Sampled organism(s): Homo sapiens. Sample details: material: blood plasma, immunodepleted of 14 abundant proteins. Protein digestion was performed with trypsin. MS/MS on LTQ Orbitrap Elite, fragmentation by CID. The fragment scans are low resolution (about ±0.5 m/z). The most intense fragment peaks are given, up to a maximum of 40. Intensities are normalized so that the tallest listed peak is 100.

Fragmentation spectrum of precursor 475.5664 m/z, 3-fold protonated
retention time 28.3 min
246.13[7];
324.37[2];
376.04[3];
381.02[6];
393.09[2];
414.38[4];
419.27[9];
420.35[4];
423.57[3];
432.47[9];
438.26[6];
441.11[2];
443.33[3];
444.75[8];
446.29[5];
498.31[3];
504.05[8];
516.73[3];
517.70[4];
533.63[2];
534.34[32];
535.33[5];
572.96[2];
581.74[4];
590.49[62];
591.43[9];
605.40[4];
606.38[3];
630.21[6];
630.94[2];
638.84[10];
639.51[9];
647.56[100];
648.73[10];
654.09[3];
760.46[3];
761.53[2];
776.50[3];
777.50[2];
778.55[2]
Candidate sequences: {"VDEFVGMLDMLR": "90%"}
PTMs: none
Mass error: -4.6 ppm
Matched intensity: 64%
Cleavages seen: 4 of 11
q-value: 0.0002
Protein's organism: Homo sapiens
Assignments: {"647.56": "y5", "590.49": "b5", "534.34": "y4", "648.73": "y5 M+1", "419.27": "y3", "591.43": "b5 M+1", "504.05": "b9^2", "535.33": "y4 M+1"}